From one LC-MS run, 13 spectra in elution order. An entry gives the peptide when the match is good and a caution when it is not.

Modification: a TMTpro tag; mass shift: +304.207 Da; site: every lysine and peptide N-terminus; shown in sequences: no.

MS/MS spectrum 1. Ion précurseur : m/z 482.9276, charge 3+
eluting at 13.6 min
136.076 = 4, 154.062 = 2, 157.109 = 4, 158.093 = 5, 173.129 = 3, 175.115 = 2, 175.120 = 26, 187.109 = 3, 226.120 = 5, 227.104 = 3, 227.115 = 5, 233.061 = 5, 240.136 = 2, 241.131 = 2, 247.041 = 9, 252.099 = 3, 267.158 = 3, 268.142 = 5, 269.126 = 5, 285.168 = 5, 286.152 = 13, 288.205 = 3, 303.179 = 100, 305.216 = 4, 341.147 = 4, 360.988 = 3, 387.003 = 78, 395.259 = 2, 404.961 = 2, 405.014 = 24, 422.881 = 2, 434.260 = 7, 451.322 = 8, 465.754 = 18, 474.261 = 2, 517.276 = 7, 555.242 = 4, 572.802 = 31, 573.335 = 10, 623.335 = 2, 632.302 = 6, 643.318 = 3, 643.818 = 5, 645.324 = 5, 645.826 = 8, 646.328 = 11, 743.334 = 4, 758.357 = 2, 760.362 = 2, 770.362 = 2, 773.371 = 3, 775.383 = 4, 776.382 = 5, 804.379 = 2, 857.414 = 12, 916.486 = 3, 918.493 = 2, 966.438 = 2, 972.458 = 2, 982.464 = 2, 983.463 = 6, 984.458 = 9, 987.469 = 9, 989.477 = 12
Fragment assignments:
y1 +R: 175.12
y2 +Q: 303.18
y4 +VD: 517.28
y5 +D: 632.30
y6 +Q: 760.36
y7 +P: 857.41
b1 +E: 434.26
b5²⁺: 465.75
b7²⁺ +VD: 572.80
y1-H2O: 157.11
y1-NH3: 158.09
y2-H2O: 285.17
y2-NH3: 286.15
y6-NH3: 743.33
b2-NH3: 573.34
int(PQ): 226.12
int(PQD): 341.15
int(PQDVD): 555.24
whole tag: 305.22
Top candidate: ERPQDVDQR (prob. 98%)
Formula: C53[13C]7H100N18[15N]2O21
From protein: RAC-alpha serine/threonine-protein kinase (Akt1, P31750)
Measured neutral mass: 1445.761 Da

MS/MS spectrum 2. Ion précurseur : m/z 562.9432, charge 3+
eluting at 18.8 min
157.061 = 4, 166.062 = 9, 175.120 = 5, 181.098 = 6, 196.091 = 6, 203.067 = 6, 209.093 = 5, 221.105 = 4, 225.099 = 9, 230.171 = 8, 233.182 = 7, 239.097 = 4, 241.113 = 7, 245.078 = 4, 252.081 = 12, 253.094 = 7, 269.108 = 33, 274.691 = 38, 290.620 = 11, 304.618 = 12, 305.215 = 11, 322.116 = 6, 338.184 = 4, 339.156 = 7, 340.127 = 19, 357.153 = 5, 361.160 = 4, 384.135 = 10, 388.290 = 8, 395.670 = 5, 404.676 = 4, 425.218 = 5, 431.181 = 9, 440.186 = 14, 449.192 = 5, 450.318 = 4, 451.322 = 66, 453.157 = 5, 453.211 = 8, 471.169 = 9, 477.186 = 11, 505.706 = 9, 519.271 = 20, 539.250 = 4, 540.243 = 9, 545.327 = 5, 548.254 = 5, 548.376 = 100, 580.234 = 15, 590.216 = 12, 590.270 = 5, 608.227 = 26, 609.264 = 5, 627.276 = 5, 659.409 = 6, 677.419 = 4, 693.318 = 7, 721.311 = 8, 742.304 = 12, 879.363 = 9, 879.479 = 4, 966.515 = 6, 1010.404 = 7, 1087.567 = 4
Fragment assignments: no ion series assigned
Top candidate: unknown
Measured neutral mass: 1685.808 Da

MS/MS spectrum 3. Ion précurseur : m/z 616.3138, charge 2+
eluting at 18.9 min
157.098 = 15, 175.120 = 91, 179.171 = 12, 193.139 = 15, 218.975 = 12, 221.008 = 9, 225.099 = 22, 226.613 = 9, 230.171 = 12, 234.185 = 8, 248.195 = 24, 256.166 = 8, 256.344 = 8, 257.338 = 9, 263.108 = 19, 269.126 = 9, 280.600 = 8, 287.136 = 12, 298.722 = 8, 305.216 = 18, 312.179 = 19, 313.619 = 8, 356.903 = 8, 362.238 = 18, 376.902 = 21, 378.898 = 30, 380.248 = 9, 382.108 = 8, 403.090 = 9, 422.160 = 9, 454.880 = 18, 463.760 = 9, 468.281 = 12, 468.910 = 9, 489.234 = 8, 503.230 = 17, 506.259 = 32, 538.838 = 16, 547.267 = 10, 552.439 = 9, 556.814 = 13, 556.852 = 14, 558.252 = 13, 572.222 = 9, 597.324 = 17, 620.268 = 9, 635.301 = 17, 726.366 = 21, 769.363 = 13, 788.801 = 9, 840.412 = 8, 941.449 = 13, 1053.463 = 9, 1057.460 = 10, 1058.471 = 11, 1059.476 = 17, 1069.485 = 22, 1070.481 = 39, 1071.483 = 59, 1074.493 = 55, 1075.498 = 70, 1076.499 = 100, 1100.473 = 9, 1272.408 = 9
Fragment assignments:
y1 +R: 175.12
y4 +TTE: 506.26
y5 +E: 635.30
b1 +Y: 468.28
b2 +E: 597.32
b3 +E: 726.37
y2-NH3: 287.14
y4-NH3: 489.23
whole tag: 305.22
Top candidate: YEETTER (prob. 40%)
Measured neutral mass: 1230.613 Da

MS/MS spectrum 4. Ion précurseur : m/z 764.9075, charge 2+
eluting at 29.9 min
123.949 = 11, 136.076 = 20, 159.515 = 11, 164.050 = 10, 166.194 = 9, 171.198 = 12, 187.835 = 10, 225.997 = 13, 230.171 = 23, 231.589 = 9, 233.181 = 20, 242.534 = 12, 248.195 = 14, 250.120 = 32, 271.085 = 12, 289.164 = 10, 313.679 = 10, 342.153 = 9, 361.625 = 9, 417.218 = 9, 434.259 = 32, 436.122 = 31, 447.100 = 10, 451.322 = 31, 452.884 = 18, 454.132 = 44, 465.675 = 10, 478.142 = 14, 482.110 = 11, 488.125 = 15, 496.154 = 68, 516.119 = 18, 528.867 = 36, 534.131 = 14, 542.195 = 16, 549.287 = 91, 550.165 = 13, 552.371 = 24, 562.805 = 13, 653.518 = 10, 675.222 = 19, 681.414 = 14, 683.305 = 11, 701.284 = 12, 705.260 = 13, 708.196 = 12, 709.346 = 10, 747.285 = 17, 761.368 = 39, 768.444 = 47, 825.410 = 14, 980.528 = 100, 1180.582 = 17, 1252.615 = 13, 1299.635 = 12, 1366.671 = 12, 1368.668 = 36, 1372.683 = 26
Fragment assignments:
y1 +K: 451.32
y2 +T: 552.37
y3 +E: 681.41
y4 +S: 768.44
y6 +PD: 980.53
b1 +E: 434.26
b2 +D: 549.29
b4 +PD: 761.37
Top candidate: EDPDSETK (prob. 90%)
Formula: C52[13C]14H107N11[15N]4O25
From protein: Protein 4.1 (Epb41, P48193)
Measured neutral mass: 1527.800 Da

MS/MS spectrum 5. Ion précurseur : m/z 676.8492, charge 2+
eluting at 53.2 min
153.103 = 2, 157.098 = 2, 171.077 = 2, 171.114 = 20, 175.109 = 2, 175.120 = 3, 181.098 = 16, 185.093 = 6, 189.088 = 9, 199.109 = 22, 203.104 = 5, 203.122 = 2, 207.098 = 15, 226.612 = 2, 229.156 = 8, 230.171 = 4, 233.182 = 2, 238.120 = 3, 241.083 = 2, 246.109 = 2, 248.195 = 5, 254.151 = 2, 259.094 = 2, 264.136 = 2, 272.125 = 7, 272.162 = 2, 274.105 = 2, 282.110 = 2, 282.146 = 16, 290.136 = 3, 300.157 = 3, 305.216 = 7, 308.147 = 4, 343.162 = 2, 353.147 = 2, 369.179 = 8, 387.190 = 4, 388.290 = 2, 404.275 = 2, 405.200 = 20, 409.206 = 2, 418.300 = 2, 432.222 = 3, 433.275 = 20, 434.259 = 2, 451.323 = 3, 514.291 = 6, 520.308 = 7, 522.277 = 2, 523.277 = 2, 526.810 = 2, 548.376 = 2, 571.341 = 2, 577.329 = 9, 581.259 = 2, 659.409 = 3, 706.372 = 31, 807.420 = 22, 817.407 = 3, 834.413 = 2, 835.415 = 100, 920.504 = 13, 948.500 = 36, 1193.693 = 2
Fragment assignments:
y2 +TS: 207.10
y3 +T: 308.15
y4 +P: 405.20
b1 +Q: 433.28
b2 +S: 520.31
b3 +G: 577.33
b4 +E: 706.37
b5 +E: 835.42
b6 +L: 948.50
y2-H2O: 189.09
y3-H2O: 290.14
y4-H2O: 387.19
b5-H2O: 817.41
a5: 807.42
a6: 920.50
int(PT-CO): 171.11
int(TT-CO): 175.11
int(PT-H2O): 181.10
int(TT-H2O): 185.09
int(PT): 199.11
int(TT): 203.10
int(EE-H2O): 241.08
int(EE): 259.09
int(SGE): 274.11
int(PTT-H2O): 282.15
int(PTT): 300.16
whole tag: 305.22
Top candidate: QSGEELPTTS (prob. 98%)
Formula: C50[13C]7H94N12[15N]2O23
From protein: Sperm-associated antigen 7 (Spag7, Q7TNE3)
Measured neutral mass: 1351.684 Da

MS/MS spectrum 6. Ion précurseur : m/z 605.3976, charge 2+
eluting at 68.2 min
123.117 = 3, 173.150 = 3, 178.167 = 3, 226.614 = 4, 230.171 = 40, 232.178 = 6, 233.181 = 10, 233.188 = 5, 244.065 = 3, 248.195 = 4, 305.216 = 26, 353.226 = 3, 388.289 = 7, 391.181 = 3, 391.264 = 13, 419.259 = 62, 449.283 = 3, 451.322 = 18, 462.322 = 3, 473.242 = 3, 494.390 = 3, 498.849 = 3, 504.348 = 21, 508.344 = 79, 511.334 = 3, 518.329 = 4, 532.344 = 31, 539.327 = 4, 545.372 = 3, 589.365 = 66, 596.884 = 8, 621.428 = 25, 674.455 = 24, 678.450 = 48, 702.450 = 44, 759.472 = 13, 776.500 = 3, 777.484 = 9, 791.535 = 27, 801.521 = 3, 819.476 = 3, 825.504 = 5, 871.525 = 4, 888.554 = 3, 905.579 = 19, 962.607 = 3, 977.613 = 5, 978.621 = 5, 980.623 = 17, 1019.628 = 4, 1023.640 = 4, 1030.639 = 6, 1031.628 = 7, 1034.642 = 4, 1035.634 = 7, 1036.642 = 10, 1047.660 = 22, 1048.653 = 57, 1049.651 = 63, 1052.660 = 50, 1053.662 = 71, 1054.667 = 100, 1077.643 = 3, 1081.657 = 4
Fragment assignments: no ion series assigned
Top candidate: no confident match
Measured neutral mass: 1208.781 Da

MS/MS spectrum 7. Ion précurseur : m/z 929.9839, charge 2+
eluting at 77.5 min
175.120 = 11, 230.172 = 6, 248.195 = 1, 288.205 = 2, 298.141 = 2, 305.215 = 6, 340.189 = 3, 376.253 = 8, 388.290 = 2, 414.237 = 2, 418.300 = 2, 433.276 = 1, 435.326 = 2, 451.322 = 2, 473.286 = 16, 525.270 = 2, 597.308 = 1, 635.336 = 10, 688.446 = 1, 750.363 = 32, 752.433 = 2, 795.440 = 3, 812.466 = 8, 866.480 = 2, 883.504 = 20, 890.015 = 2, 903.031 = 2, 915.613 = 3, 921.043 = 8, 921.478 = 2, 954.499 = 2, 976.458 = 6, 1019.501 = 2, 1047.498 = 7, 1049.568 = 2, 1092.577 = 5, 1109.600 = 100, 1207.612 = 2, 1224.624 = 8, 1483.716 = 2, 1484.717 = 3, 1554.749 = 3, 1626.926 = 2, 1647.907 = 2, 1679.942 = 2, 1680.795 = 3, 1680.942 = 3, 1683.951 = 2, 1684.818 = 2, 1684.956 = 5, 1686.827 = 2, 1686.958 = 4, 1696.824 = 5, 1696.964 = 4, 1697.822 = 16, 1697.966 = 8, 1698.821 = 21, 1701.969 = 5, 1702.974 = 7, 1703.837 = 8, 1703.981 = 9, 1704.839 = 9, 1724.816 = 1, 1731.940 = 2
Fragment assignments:
y1 +R: 175.12
y2 +L: 288.21
y4 +GQ: 473.29
y7 +PLE: 812.47
y8 +A: 883.50
y10 +PE: 1109.60
y11 +D: 1224.62
y14 +GSD: 1483.72
b1 +A: 376.25
b2 +G: 433.28
b4 +SD: 635.34
b5 +D: 750.36
b7 +PE: 976.46
b8 +A: 1047.50
y7-NH3: 795.44
y8-NH3: 866.48
y10-NH3: 1092.58
y11-NH3: 1207.61
a8: 1019.50
int(PEA): 298.14
int(PLE): 340.19
int(PLEGQ): 525.27
whole tag: 305.22
y14 iso1: 1484.72
Top candidate: AGSDDPEAPLEGQLR (prob. 98%)
Formula: C72[13C]7H128N20[15N]2O29
From protein: Disrupted in schizophrenia 1 homolog (Disc1, Q811T9)
Measured neutral mass: 1857.953 Da

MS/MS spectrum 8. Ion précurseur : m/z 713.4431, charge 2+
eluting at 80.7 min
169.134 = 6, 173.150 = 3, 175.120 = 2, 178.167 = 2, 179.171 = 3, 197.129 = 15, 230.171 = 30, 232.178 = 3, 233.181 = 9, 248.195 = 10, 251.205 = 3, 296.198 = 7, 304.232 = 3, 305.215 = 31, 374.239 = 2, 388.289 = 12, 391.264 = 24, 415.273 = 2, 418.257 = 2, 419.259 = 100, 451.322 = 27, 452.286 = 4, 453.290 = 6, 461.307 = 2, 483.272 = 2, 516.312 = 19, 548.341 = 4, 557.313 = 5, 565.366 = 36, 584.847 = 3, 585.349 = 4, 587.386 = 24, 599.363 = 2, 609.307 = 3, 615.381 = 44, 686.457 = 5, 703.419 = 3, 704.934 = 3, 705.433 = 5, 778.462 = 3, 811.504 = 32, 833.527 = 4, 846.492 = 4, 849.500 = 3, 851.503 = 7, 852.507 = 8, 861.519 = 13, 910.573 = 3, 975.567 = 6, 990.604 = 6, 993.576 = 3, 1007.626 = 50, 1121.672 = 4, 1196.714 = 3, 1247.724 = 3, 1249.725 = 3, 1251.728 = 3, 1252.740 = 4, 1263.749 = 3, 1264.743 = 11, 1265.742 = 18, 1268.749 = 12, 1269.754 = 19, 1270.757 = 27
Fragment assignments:
y1 +K: 451.32
y2 +N: 565.37
y4 +VF: 811.50
y5 +V: 910.57
y6 +P: 1007.63
b1 +N: 419.26
b2 +P: 516.31
b3 +V: 615.38
b5 +VF: 861.52
b6 +N: 975.57
y2-NH3: 548.34
y6-NH3: 990.60
a1: 391.26
a3: 587.39
a5: 833.53
p-NH3²⁺: 704.93
int(PV-CO): 169.13
int(PV): 197.13
int(PVV): 296.20
int(PVVFN): 557.31
whole tag: 305.22
p-NH3²⁺ iso1: 705.43
Top candidate: NPVVFNK (prob. 55%)
Measured neutral mass: 1424.872 Da

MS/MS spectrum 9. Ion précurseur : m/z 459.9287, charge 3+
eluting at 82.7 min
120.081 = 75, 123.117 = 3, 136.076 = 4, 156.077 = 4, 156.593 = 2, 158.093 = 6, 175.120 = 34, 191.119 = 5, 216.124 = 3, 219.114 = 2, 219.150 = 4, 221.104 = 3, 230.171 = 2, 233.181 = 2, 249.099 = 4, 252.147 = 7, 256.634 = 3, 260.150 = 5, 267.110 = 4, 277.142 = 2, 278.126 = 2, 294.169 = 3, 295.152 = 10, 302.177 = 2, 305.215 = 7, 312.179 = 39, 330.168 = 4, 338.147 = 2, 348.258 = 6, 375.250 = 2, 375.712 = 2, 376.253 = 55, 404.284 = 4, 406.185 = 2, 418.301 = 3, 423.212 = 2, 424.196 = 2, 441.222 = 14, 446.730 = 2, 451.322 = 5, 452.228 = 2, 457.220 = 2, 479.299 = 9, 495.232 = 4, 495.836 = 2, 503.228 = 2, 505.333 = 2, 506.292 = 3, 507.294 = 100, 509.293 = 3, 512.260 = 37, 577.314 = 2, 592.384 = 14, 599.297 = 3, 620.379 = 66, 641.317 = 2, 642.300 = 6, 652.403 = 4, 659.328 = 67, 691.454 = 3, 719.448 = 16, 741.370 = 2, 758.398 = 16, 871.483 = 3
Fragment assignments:
y1 +R: 175.12
y2 +H: 312.18
y2²⁺: 156.59
y3 +E: 441.22
y4 +A: 512.26
y4²⁺: 256.63
y5 +F: 659.33
y5²⁺: 330.17
y6 +V: 758.40
y7 +L: 871.48
b1 +A: 376.25
b2 +M: 507.29
b3 +L: 620.38
b4 +V: 719.45
y1-NH3: 158.09
y2-H2O: 294.17
y2-NH3: 295.15
y3-H2O: 423.21
y3-NH3: 424.20
y4-NH3: 495.23
y5-H2O: 641.32
y5-NH3: 642.30
y6-NH3: 741.37
a1: 348.26
a2: 479.30
a3: 592.38
a4: 691.45
int(FA-CO): 191.12
int(FA): 219.11
int(EH-H2O): 249.10
int(EH): 267.11
int(AEH): 338.15
immonium F: 120.08
whole tag: 305.22
Top candidate: AMLVFAEHR (prob. 99%)
Formula: C56[13C]7H101N15[15N]2O15S
From protein: Lysosomal Pro-X carboxypeptidase (Prcp, Q7TMR0)
Measured neutral mass: 1376.764 Da

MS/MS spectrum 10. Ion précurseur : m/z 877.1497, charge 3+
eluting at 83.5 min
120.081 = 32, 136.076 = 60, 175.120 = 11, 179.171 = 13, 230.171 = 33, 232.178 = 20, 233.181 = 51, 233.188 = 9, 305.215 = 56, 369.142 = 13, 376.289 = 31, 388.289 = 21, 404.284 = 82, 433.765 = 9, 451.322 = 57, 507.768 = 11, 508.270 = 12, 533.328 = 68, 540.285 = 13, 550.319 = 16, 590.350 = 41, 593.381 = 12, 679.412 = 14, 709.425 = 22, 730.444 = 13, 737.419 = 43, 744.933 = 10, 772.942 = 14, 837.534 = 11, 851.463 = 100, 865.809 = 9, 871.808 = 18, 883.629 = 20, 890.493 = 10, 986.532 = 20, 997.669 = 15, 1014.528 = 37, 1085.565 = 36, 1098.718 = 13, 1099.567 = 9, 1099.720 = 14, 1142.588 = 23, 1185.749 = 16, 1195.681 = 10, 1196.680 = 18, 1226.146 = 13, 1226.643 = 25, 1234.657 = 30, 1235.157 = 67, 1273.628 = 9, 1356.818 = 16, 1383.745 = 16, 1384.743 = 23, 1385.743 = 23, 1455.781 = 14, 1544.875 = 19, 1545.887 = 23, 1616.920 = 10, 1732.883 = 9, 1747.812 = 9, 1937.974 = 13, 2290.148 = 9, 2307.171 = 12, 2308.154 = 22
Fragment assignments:
y1 +K: 451.32
y2 +K: 883.63
y3 +N: 997.67
y4 +T: 1098.72
y5 +S: 1185.75
y5²⁺: 593.38
y7 +GN: 1356.82
y9 +GM: 1544.88
y9²⁺: 772.94
b1 +V: 404.28
b2 +E: 533.33
b3 +G: 590.35
b4 +F: 737.42
b5 +N: 851.46
b6 +Y: 1014.53
b7 +A: 1085.57
b8 +G: 1142.59
b9 +M: 1273.63
a1: 376.29
a4: 709.43
a6: 986.53
immonium F: 120.08
immonium Y: 136.08
whole tag: 305.22
y4 iso1: 1099.72
y9 iso1: 1545.89
Top candidate: VEGFNYAGMGNSTNKK (prob. 99%)
Formula: C97[13C]21H188N24[15N]6O34S
From protein: ATP-dependent RNA helicase A (Dhx9, O70133)
Measured neutral mass: 2628.427 Da

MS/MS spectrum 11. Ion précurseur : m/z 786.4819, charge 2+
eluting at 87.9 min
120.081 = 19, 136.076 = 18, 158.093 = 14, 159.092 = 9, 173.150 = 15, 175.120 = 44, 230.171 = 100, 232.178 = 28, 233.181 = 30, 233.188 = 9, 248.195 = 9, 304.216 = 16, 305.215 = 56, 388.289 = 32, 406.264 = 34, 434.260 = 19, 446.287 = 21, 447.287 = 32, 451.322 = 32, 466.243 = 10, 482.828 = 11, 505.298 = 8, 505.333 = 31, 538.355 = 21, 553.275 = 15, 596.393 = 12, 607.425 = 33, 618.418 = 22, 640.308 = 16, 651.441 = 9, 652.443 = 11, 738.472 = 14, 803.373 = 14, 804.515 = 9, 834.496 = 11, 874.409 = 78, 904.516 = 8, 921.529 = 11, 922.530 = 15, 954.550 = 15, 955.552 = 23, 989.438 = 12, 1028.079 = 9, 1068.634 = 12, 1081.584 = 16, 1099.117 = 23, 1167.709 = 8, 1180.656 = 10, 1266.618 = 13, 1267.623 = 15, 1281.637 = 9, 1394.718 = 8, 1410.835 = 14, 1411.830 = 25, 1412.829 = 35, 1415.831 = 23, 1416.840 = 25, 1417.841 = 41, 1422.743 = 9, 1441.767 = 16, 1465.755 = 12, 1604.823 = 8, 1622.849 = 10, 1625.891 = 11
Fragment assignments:
y1 +R: 175.12
y2 +K: 607.43
y3 +M: 738.47
y5 +DT: 954.55
b2 +LS: 505.33
b3 +L: 618.42
b5 +DT: 834.50
y1-NH3: 158.09
whole tag: 305.22
Top candidate: LSLDTMKR (prob. 60%)
Measured neutral mass: 1570.949 Da

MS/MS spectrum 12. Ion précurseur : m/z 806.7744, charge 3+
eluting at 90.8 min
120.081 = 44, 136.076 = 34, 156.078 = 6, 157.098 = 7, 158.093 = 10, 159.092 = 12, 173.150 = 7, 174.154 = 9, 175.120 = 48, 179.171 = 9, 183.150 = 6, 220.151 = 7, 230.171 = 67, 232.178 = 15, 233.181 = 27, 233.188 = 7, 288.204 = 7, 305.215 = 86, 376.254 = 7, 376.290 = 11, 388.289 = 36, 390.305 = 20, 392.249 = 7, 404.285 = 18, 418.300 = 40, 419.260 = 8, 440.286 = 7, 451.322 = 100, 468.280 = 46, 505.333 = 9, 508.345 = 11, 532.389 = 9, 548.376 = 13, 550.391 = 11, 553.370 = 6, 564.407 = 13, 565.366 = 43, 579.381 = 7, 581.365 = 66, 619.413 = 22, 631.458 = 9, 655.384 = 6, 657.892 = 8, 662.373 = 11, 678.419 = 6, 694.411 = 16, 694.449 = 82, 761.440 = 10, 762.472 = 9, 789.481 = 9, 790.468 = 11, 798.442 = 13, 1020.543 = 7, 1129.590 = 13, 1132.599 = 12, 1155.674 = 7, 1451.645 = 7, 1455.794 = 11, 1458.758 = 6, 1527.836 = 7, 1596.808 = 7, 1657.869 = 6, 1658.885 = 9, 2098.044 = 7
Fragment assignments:
y1 +R: 175.12
y10: 1455.79
y12 +MA: 1657.87
b1 +I: 418.30
b3 +ED: 662.37
b4 +V: 761.44
b7 +MAG: 1020.54
y1-NH3: 158.09
a1: 390.31
immonium Y: 136.08
whole tag: 305.22
y12 iso1: 1658.89
Top candidate: IEDVMAGLSANKENYR (prob. 60%)
Measured neutral mass: 2417.301 Da

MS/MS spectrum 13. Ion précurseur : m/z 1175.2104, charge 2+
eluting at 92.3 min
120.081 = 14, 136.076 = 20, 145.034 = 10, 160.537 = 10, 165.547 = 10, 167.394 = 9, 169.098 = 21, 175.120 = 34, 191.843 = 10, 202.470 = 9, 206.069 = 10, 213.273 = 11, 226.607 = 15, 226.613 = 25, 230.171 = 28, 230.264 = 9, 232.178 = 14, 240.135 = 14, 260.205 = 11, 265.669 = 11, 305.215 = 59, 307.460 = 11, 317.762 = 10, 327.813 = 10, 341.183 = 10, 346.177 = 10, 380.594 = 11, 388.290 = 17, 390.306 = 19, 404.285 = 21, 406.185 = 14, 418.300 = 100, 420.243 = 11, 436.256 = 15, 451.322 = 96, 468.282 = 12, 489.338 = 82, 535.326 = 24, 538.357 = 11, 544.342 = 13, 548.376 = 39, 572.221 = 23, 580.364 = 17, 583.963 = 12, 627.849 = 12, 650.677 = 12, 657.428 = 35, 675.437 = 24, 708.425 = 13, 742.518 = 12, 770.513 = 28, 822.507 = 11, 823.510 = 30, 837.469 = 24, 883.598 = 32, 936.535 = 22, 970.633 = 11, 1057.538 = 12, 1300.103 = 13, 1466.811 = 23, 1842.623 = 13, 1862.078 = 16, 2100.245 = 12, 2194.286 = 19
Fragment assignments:
y1 +K: 451.32
y2 +E: 580.36
y3 +Q: 708.43
y4 +E: 837.47
y5 +V: 936.54
y11: 1466.81
b1 +I: 418.30
b2 +A: 489.34
b4 +PA: 657.43
b5 +L: 770.51
b6 +I: 883.60
b7 +S: 970.63
a1: 390.31
a5: 742.52
int(APA): 240.14
whole tag: 305.22
Top candidate: IAPALISSGISVVEQEK (prob. 90%)
Formula: C93[13C]14H183N21[15N]4O32
From protein: Gamma-enolase (Eno2, P17183)
Measured neutral mass: 2348.406 Da

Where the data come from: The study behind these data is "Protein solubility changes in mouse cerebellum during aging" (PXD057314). The sample was taken from Mus musculus. The study examines how protein solubility in mouse cerebellum changes with age, profiling soluble and insoluble (insolubilome) tissue fractions. Samples were pooled in one 18-plex TMT set, and each run is one basic pH reverse phase fraction of that pooled mix. Tissue fractions separated on short gels, in-gel trypsin digestion, TMT 18-plex labelling, pooling, basic pH RP offline fractionation, then nano C18 RP LC-MS/MS (90 min) on Orbitrap Exploris 480 in data-dependent HCD mode. Sample conditions: run type: fraction series; material: cerebellum; fraction: 20. Cleavage enzyme: trypsin. How were the spectra acquired? On Orbitrap Exploris 480, using HCD.